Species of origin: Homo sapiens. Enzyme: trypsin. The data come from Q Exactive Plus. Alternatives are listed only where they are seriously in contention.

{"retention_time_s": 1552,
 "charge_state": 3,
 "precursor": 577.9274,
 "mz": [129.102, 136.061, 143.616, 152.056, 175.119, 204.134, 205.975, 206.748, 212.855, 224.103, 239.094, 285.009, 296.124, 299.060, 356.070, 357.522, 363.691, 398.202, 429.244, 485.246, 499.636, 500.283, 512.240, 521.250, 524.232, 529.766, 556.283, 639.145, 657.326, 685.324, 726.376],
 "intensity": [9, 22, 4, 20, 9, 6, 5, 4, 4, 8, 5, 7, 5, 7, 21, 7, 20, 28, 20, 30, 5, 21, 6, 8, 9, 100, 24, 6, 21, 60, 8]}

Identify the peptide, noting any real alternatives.
RVNDAEPGS(+79.97)PEAPQGK [99%]

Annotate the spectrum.
y1-18 129.102 | y2 204.134 | y7^2 363.691 | y8-98^2 398.202 | y4 429.244 | b4 485.246 | y5 500.283 | y10^2 524.232 | b5 556.283 | a6 657.326 | b6 685.324 | y7 726.376

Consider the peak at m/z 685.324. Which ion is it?
The identity of the m/z 685.324 peak is b6: the first 6 residues (RVNDAE), charge 1+.

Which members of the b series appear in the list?
b4, b5 and b6.

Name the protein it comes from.
ATP-dependent RNA helicase DDX51 (DDX51, Q8N8A6), residues 75 to 90.